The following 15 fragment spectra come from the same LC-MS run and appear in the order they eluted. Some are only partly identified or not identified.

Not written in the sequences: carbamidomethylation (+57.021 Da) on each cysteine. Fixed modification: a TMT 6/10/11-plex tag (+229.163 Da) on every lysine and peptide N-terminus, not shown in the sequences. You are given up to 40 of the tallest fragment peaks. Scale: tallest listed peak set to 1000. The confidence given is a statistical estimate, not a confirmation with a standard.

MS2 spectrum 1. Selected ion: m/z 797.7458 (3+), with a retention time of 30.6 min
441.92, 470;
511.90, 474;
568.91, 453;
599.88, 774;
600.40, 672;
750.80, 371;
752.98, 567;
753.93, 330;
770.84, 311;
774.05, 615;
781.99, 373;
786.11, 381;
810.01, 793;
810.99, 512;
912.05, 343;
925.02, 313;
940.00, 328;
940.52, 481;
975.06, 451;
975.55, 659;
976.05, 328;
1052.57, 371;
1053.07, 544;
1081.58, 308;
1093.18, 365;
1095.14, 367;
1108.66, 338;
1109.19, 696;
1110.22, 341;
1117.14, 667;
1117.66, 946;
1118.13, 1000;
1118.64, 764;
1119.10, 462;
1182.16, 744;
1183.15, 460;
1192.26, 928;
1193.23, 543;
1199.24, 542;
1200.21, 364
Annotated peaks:
  441.92 y(4)
  1199.24 y(12)
  599.88 y(12)^2
  912.05 y(19)^2
  940.52 y(20)^2 +G
  1053.07 y(22)^2 +PQ
  511.90 b(3) +GPQ
  568.91 b(4) +G
  752.98 b(6) +PS
  1093.18 b(10)
  1192.26 b(11) +V
  975.55 b(19)^2
  1109.19 b(22)^2 +PGL
  810.01 b(7) or b(16)^2
  753.93 b(6)+i
  1193.23 b(11)+i
  1200.21 y(12)+i
Best match: GPQGPSGP(ox)P(ox)GVP(ox)GSP(ox)GSSRPGLR
Conf.: 20%
Other contenders: GPQGP(ox)SGPP(ox)GVP(ox)GSP(ox)GSSRPGLR 10%; something else 70%

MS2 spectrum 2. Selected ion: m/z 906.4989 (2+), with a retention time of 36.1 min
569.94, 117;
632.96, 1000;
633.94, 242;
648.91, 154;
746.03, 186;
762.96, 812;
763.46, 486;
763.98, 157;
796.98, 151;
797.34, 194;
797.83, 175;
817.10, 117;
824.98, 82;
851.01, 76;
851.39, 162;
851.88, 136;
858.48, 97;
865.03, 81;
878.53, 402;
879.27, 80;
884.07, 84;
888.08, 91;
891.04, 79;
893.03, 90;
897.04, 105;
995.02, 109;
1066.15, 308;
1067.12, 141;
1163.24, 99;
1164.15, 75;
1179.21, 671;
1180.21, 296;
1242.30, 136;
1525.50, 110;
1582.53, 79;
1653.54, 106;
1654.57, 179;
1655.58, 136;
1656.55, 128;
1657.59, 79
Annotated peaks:
  632.96 y(4)
  746.03 y(5) +L
  817.10 y(6) +A
  888.08 y(7) +A
  1242.30 y(11)
  1525.50 y(14) +P(ox)P(ox)G
  762.96 y(14)^2
  569.94 b(4)
  995.02 b(9)
  1066.15 b(10) +A
  1179.21 b(11) +L
  648.91 b(5)-H2O
  897.04 prec-H2O^2
  633.94 y(4)+i
  1067.12 b(10)+i
  1180.21 b(11)+i
Best match: GP(ox)P(ox)GPP(ox)GSAALP(ox)GSK
Conf.: 30%
Other contenders: GPP(ox)GP(ox)P(ox)GSAALP(ox)GSK 5%; something else 65%

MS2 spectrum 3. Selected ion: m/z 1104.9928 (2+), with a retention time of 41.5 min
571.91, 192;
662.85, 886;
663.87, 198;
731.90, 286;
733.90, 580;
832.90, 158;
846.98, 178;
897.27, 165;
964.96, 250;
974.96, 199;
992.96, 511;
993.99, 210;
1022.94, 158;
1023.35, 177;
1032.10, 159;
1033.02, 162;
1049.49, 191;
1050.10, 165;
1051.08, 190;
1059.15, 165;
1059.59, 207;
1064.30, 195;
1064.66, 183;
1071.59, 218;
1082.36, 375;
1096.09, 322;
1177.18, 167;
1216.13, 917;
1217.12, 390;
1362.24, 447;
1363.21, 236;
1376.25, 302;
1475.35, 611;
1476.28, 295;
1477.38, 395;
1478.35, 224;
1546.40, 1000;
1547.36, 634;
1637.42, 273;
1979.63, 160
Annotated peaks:
  662.85 y(6)
  733.90 y(7) +A
  846.98 y(8) +I
  1032.10 y(10) +GQ
  1216.13 y(12) +PS
  1376.25 y(13) +C
  1477.38 y(14) +T
  1637.42 y(15) +C
  571.91 b(3) +PNM
  731.90 b(4) +C
  832.90 b(5) +T
  992.96 b(6) +C
  1177.18 b(8) +PS
  1362.24 b(10) +GQ
  1475.35 b(11) +I
  1546.40 b(12) +A
  964.96 a(6)
  1096.09 prec-H2O^2
  663.87 y(6)+i
  993.99 b(6)+i
  1217.12 y(12)+i
  1363.21 b(10)+i
  1476.28 b(11)+i
  1478.35 y(14)+i
  1547.36 b(12)+i
Best match: PNMCTCPSGQIAPSCGSR
Conf.: 85%
Other contenders: something else 15%
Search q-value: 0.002; Residues the ladder does not order: P1-M3, P7-S8, G9-Q10, P13-R18

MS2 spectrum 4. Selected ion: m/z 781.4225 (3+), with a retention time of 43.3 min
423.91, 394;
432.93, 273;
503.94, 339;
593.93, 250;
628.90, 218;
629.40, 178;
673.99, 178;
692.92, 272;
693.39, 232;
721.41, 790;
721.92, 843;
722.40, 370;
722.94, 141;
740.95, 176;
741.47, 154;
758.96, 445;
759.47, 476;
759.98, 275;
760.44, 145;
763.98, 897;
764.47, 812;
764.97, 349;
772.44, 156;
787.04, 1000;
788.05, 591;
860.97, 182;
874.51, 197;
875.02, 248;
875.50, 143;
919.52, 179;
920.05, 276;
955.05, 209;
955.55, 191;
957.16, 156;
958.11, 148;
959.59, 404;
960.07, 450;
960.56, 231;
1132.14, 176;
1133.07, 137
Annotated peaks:
  432.93 y(2) +GK
  503.94 y(3) +A
  673.99 y(5) +GL
  787.04 y(6) +P(ox)
  957.16 y(8) +GL
  740.95 y(13)^2
  875.02 y(16)^2 +PP(ox)G
  960.07 y(18)^2 +P(ox)G
  423.91 b(2) +GH
  593.93 b(4) +P(ox)G
  860.97 b(7) +PP(ox)G
  628.90 b(11)^2
  693.39 b(12)^2 +Q
  721.92 b(13)^2 +G
  920.05 b(17)^2
  955.05 b(18)^2 +A
  788.05 y(6)+i
Best match: GHP(ox)GPP(ox)GPP(ox)GEQGLP(ox)GLAGK
Conf.: 65%
Other contenders: something else 35%

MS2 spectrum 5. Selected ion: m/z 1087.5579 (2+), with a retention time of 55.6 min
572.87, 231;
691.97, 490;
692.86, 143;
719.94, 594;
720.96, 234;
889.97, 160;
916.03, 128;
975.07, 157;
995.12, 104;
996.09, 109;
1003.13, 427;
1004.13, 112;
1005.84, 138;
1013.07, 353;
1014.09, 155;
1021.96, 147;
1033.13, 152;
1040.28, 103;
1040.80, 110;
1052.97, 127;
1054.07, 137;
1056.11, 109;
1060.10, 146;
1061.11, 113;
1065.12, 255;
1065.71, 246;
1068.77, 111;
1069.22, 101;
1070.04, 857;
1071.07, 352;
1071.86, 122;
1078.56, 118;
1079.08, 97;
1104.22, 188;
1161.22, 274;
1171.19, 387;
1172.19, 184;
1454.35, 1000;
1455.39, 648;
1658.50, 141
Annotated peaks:
  916.03 y(9)
  1013.07 y(10) +P
  1070.04 y(11) +G
  1171.19 y(12) +T
  1454.35 y(15) +P(ox)GL
  1658.50 y(17) +GF
  572.87 b(4)
  719.94 b(5) +F
  889.97 b(7) +P(ox)G
  1003.13 b(8) +L
  1104.22 b(9) +T
  1161.22 b(10) +G
  995.12 y(10)-H2O
  996.09 y(10)-NH3
  691.97 a(5)
  975.07 a(8)
  720.96 b(5)+i
  1004.13 b(8)+i
  1014.09 y(10)+i
  1071.07 y(11)+i
  1172.19 y(12)+i
  1455.39 y(15)+i
Best match: GQTGFP(ox)GLTGPP(ox)GSQGELGR
Conf.: 35%
Other contenders: something else 65%

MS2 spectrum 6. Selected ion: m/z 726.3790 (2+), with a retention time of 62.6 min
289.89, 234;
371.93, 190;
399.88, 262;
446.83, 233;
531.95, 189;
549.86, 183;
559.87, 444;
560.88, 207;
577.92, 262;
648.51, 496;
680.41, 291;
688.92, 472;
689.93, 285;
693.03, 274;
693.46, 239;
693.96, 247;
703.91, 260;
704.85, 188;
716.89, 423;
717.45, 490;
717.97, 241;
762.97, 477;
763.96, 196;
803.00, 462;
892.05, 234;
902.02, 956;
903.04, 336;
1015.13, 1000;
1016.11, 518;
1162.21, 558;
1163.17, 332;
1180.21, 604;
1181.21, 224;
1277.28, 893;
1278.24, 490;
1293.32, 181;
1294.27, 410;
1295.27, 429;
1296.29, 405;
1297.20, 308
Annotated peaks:
  289.89 y(2) +N(deam)R
  549.86 y(4) +IF
  762.97 y(6) +NV
  892.05 y(7) +E
  446.83 b(2) +GC
  559.87 b(3) +I
  688.92 b(4) +E
  803.00 b(5) +N
  902.02 b(6) +V
  1015.13 b(7) +I
  1162.21 b(8) +F
  1277.28 b(9) +N(deam)
  531.95 a(3) or y(4)-H2O
  716.89 prec-H2O^2
  560.88 b(3)+i
  763.96 y(6)+i
  903.04 b(6)+i
  1016.11 b(7)+i
  1163.17 b(8)+i
  1278.24 b(9)+i
Best match: GCIENVIFN(deam)R
Conf.: 90%
Other contenders: GCIEN(deam)VIFNR 5%
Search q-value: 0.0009; Residues the ladder does not order: G1-C2

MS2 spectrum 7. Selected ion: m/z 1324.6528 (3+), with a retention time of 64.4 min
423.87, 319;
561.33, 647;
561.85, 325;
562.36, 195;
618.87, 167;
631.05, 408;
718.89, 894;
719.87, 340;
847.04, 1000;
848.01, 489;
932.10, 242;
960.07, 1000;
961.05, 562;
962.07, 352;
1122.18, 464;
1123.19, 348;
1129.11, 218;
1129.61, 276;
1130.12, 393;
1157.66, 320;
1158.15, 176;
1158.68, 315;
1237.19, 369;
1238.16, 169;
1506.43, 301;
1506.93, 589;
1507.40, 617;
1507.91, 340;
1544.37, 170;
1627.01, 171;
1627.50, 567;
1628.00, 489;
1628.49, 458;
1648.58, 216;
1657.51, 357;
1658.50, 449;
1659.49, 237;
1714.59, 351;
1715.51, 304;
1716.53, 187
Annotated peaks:
  631.05 y(3) +VKR
  1122.18 y(7)
  1237.19 y(8) +D
  618.87 y(8)^2
  1648.58 y(12)
  1129.61 y(19)^2
  1157.66 y(20)^2 +G
  1506.93 y(27)^2
  1627.50 y(30)^2 +AGL
  718.89 b(5)
  960.07 b(8) +AGL
  1130.12 b(10) +P(ox)G
  1544.37 b(14)
  1657.51 b(15) +L
  1714.59 b(16) +G
  932.10 a(8)
  423.87 y(5)^2 or b(7)^2
  847.04 b(7) or y(5)
  719.87 b(5)+i
  961.05 b(8)+i
  1123.19 y(7)+i
  1238.16 y(8)+i
  1658.50 b(15)+i
  1715.51 b(16)+i
Best match: GFP(ox)GDAGLP(ox)GPP(ox)GFLGP(ox)P(ox)GPAGTP(ox)GQIDCDTDVKR
Conf.: 15%
Other contenders: GFP(ox)GDAGLP(ox)GPP(ox)GFLGPP(ox)GP(ox)AGTP(ox)GQIDCDTDVKR 15%; something else 70%

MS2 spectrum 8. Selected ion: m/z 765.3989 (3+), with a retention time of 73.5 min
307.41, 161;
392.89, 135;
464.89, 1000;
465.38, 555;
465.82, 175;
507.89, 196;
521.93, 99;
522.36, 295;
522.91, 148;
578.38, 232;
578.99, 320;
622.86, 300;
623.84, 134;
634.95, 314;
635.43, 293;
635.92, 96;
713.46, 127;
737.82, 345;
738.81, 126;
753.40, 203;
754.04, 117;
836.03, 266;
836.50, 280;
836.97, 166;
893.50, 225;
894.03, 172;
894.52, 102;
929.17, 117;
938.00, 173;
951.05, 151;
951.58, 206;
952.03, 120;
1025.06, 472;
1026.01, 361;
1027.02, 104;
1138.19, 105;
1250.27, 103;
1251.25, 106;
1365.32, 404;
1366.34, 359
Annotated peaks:
  392.89 y(3) +AFR
  507.89 y(4) +D
  622.86 y(5) +N(deam)
  737.82 y(6) +D
  938.00 y(8) +SI
  1025.06 y(9) +S
  1138.19 y(10) +I
  1251.25 y(11) +L
  1365.32 y(12) +N
  307.41 b(3)^2 +RID
  929.17 b(6) +LSN(deam)
  464.89 b(6)^2
  522.36 b(7)^2 +N
  578.99 b(8)^2 +L
  634.95 b(9)^2 +I
  836.50 b(13)^2
  893.50 b(14)^2 +N(deam)
  951.58 b(15)^2 +D
  623.84 y(5)+i
  738.81 y(6)+i
  1026.01 y(9)+i
  1366.34 y(12)+i
Best match: RIDLSN(deam)NLISSIDN(deam)DAFR
Conf.: 80%
Other contenders: RIDLSNN(deam)LISSIDN(deam)DAFR 15%

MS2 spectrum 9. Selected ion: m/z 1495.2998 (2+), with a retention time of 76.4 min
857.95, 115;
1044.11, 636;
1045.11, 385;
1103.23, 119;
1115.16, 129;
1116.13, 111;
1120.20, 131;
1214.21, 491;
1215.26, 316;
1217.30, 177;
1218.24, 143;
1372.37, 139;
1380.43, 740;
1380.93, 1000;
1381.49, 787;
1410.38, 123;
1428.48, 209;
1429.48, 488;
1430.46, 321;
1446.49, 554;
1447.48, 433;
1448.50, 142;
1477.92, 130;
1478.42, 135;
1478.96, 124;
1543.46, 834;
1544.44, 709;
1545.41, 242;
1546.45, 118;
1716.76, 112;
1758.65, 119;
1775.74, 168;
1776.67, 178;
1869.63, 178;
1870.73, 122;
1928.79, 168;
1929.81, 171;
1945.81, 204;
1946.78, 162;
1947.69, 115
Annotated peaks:
  1120.20 y(8)
  1446.49 y(12)
  1775.74 y(15) +TLD
  1945.81 y(17) +AV
  1044.11 b(8)
  1115.16 b(9) +A
  1214.21 b(10) +V
  1428.48 b(12) +TL
  1543.46 b(13) +D
  1869.63 b(17)
  1380.93 b(23)^2
  1103.23 y(8)-NH3
  1758.65 y(15)-NH3
  1928.79 y(17)-NH3
  1410.38 b(12)-H2O
  1429.48 y(12)-NH3 or b(24)^2
  1045.11 b(8)+i
  1116.13 b(9)+i
  1215.26 b(10)+i
  1447.48 y(12)+i
  1544.44 b(13)+i
  1776.67 y(15)+i
  1870.73 b(17)+i
  1929.81 y(17)-NH3+i
  1946.78 y(17)+i
Best match: AISNNEADAVTLDGGLVYEAGLKPN
Conf.: 90%
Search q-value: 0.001; Termini: one end was not made by the enzyme; Residues the ladder does not order: A1-D8, T11-L12, G14-V17, Y18-K23, P24-N25

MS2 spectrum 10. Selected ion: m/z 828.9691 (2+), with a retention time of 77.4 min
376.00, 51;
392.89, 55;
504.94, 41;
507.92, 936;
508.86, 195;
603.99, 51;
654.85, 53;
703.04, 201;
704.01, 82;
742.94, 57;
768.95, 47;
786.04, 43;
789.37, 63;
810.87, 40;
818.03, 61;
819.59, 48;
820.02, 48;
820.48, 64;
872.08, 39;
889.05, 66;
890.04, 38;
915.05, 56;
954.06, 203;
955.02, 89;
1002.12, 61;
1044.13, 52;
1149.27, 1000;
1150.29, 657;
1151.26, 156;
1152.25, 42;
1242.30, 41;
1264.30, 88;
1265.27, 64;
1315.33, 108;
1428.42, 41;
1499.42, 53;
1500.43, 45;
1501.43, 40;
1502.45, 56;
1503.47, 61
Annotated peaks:
  376.00 y(1) +K
  504.94 y(2) +E
  603.99 y(3) +V
  703.04 y(4) +V
  818.03 y(5) +D
  889.05 y(6) +A
  1002.12 y(7) +I
  1149.27 y(8) +F
  1264.30 y(9) +N(deam)
  392.89 b(1) +Y
  507.92 b(2) +N(deam)
  654.85 b(3) +F
  954.06 b(6) +IAD
  1152.25 b(8) +VV
  872.08 y(6)-NH3
  819.59 prec-H2O^2
  508.86 b(2)+i
  704.01 y(4)+i
  890.04 y(6)+i
  955.02 b(6)+i
  1150.29 y(8)+i
  1265.27 y(9)+i
Best match: YN(deam)FIADVVEK
Conf.: 98%
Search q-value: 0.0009; Residues the ladder does not order: none

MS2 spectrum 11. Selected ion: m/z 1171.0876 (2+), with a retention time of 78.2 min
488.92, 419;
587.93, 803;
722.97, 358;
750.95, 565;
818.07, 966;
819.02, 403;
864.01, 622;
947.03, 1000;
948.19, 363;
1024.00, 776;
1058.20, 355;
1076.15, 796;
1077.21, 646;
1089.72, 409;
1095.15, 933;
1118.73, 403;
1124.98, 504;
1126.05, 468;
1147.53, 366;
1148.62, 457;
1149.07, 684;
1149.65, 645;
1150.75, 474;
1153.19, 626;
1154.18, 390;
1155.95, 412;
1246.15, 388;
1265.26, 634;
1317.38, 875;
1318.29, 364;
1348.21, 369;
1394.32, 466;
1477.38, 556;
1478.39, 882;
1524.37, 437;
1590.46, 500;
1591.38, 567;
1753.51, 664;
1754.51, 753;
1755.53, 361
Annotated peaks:
  818.07 y(7)
  947.03 y(8) +Q(deam)
  1076.15 y(9) +E
  1246.15 y(11) +AV
  1317.38 y(12) +A
  1477.38 y(13) +C
  1590.46 y(14) +L
  1753.51 y(15) +Y
  488.92 b(3) +DSG
  587.93 b(4) +V
  750.95 b(5) +Y
  864.01 b(6) +L
  1095.15 b(8) +CA
  1265.26 b(10) +AV
  1394.32 b(11) +E
  819.02 y(7)+i
  948.19 y(8)+i
  1077.21 y(9)+i
  1318.29 y(12)+i
  1591.38 y(14)+i
  1754.51 y(15)+i
Best match: DSGVYLCAAVEQ(deam)GFTQPLR
Conf.: 55%
Other contenders: DSGVYLCAAVEQGFTQ(deam)PLR 35%

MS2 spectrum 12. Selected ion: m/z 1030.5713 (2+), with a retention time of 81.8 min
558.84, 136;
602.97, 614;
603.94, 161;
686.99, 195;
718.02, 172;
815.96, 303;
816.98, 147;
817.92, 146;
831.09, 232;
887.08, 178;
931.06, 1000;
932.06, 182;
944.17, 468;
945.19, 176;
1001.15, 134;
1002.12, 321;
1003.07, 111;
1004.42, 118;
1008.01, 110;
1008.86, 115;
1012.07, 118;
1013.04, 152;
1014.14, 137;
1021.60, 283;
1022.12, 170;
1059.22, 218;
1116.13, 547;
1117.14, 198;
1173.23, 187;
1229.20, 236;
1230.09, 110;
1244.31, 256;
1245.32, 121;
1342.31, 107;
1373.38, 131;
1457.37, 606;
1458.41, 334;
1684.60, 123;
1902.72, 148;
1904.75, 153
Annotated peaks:
  602.97 y(3) +NLK
  718.02 y(4) +N(deam)
  831.09 y(5) +L
  944.17 y(6) +I
  1059.22 y(7) +D
  1173.23 y(8) +N
  1244.31 y(9) +A
  1373.38 y(10) +E
  558.84 b(3) +DTL
  686.99 b(4) +Q
  815.96 b(5) +E
  887.08 b(6) +A
  1001.15 b(7) +N
  1116.13 b(8) +D
  1229.20 b(9) +I
  1342.31 b(10) +L
  1457.37 b(11) +N(deam)
  1684.60 b(13) +NL
  603.94 y(3)+i
  816.98 b(5)+i
  945.19 y(6)+i
  1117.14 b(8)+i
  1230.09 b(9)+i
  1245.32 y(9)+i
  1458.41 b(11)+i
Best match: DTLQEANDILN(deam)NLK
Conf.: 95%
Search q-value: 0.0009; Residues the ladder does not order: D1-L3, N12-L13

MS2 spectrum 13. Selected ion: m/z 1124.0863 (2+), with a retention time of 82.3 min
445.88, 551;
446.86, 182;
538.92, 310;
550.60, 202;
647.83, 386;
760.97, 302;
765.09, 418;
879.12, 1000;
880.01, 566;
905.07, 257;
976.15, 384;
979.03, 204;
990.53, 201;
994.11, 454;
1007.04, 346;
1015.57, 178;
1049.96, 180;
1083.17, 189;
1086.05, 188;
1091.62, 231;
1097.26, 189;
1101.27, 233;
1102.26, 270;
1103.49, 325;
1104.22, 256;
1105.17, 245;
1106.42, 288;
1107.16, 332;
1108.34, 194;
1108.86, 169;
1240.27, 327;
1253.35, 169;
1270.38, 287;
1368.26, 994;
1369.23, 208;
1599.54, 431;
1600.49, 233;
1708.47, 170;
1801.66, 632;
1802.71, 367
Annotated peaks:
  538.92 y(2) +YK
  765.09 y(4) +LI
  879.12 y(5) +N
  994.11 y(6) +D
  1240.27 y(8) +N(deam)M
  1599.54 y(11) +IFV
  1801.66 y(13) +SD
  445.88 b(2) +TD
  647.83 b(4) +SD
  760.97 b(5) +I
  1007.04 b(7) +FV
  1253.35 b(9) +N(deam)M
  1368.26 b(10) +D
  1708.47 b(13) +NLI
  1104.22 b(8)-H2O
  446.86 b(2)+i
  880.01 y(5)+i
  1369.23 b(10)+i
  1600.49 y(11)+i
  1802.71 y(13)+i
Best match: TDSDIFVN(deam)MDNLIYK
Conf.: 90%
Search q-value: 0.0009; Residues the ladder does not order: T1-D2, S3-D4, F6-V7, N8-M9, Y14-K15

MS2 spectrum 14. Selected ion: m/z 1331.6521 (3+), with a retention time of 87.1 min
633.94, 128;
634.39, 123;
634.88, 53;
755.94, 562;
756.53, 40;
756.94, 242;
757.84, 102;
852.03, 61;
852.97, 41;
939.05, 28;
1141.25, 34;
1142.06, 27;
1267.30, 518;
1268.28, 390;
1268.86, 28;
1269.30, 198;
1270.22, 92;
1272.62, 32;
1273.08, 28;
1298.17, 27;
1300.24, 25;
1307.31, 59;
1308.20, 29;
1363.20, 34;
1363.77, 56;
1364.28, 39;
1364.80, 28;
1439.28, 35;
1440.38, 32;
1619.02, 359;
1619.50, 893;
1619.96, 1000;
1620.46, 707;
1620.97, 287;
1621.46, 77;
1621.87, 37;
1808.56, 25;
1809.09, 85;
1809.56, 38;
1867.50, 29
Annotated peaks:
  755.94 y(7)
  1267.30 y(10) +PGK
  633.94 y(10)^2
  852.03 b(5)
  939.05 b(6) +S
  1141.25 b(8) +SD
  1439.28 b(12)
  1619.50 b(27)^2
  852.97 b(5)+i
  1142.06 b(8)+i
  1268.28 y(10)+i
Best match: SVYCISSDGAGIQEAVEEAECAGLPGKPPAIQAC
Conf.: 60%
Other contenders: something else 40%

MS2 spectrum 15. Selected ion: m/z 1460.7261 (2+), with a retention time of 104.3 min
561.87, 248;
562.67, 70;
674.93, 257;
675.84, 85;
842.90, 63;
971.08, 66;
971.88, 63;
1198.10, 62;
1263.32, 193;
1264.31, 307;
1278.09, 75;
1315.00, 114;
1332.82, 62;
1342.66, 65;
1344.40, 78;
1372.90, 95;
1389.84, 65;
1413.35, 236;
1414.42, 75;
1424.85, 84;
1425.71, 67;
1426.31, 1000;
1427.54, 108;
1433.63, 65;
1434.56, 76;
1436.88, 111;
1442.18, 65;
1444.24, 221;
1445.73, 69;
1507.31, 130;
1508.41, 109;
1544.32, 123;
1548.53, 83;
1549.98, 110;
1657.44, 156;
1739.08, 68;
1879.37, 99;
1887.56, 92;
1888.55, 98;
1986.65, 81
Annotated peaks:
  971.08 y(8)
  1263.32 y(10) +YE
  1507.31 y(12) +ED
  561.87 b(3) +GFQ
  674.93 b(4) +I
  1413.35 b(10)
  1657.44 b(12) +ED
  675.84 b(4)+i
  1414.42 b(10)+i
  1508.41 y(12)+i
Best match: GFQIPYVTYDEDYEQLVEDIVR
Conf.: 60%
Other contenders: something else 40%

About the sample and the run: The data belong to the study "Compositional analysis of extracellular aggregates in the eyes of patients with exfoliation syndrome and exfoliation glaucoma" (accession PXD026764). The origin of the sample is Homo sapiens. Lens capsule and aqueous humor from cataract surgery patients with exfoliation syndrome or exfoliation glaucoma were compared with cataract controls using TMT proteomics. The aim was to define the composition of exfoliation material and find biomarkers. The sample: material: lens capsule; fraction: 23% acetonitrile elution step. Digestion protease: trypsin. Acquisition details: instrument Orbitrap Fusion, fragmentation CID. Fragment tolerance: 0.5 m/z.